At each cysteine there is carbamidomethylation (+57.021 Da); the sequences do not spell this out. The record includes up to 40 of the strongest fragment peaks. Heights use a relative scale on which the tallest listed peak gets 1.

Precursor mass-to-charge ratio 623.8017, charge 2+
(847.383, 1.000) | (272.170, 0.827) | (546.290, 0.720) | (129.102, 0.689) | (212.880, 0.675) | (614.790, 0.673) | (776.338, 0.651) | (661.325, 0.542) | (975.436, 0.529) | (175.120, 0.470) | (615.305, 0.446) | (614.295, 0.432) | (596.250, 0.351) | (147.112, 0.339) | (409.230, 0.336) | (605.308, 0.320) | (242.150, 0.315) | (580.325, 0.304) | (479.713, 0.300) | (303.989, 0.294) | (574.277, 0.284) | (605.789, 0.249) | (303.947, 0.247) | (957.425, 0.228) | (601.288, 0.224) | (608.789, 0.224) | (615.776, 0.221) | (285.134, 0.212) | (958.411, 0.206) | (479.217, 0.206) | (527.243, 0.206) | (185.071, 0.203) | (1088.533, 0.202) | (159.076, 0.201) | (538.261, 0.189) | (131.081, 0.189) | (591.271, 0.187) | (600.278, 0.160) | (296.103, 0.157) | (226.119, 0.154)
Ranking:
#1 SAIQAN(+0.98)DHHPR (very strong)
Modified residues: deamidation on N6; Chemical formula: C51H79N19O18; Monoisotopic mass: 1245.5850 Da; Precursor mass error: +3.0 ppm; Bond coverage: 8 of 10; Protein's organism: Homo sapiens
Peak annotations:
m/z 175.120: y1
m/z 272.170: y2
m/z 409.230: y3
m/z 546.290: y4
m/z 661.325: y5
m/z 776.338: y6
m/z 847.383: y7
m/z 1088.533: y9
m/z 159.076: b2
m/z 975.436: b9
m/z 957.425: b9-H2O
m/z 958.411: b9-NH3
m/z 479.217: b9-H2O^2
m/z 479.713: b9-NH3^2
m/z 131.081: a2
m/z 614.790: prec-H2O^2
m/z 242.150: IQ internal

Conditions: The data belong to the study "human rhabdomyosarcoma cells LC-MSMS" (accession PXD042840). The sample was sourced from Homo sapiens. Recorded for this sample: strain: RD cell line; EV-A71 strain H; material: cells; medium: DMEM with 2% FBS; treatment: EV-A71 infection + vehicle (PBS); dose: MOI 0.01; time: 24 h. Protein cleavage by trypsin. Instrument: Q Exactive HF, HCD.